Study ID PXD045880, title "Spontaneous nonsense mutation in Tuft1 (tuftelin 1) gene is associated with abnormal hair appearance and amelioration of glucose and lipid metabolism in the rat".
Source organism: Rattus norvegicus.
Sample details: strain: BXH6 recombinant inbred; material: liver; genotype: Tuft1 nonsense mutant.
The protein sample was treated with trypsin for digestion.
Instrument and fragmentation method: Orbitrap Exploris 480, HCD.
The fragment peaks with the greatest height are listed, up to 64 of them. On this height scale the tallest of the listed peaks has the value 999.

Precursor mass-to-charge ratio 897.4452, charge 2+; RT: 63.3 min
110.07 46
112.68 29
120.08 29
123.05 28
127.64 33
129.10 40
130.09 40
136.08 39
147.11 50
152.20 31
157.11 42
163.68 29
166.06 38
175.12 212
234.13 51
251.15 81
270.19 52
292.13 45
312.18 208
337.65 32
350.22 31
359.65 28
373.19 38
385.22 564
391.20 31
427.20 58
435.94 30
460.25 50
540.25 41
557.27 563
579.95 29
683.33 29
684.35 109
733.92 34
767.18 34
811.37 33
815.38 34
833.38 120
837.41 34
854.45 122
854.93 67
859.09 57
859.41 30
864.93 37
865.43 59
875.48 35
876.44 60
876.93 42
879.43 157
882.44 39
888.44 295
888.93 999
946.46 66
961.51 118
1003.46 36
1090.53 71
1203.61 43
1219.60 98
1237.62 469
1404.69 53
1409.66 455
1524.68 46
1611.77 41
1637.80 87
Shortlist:
1. RLDGDFELGSISNQSR (almost certain)
Formula: C74H120N24O28 | Bond coverage: 8 of 15 | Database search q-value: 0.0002 | Protein match: Phosphatidylcholine translocator ABCB4 (Abcb4, Q08201) | Location: 13-28 | Protein's organism: Rattus norvegicus | Precursor neutral mass: 1792.876 Da
Fragment matches:
immonium F	120.08
y1-H2O+	157.11
y1+	175.12
b2+	270.19
y3-NH3+	373.19
b3+	385.22
b5-NH3+	540.25
b5+	557.27
b7+	833.38
parent-H2O++	888.44
parent-NH3++	888.93
b8+	946.46
y9+	961.51
b11+	1203.61
y11-H2O+	1219.60
y11+	1237.62
b13+	1404.69
y13+	1409.66
y14+	1524.68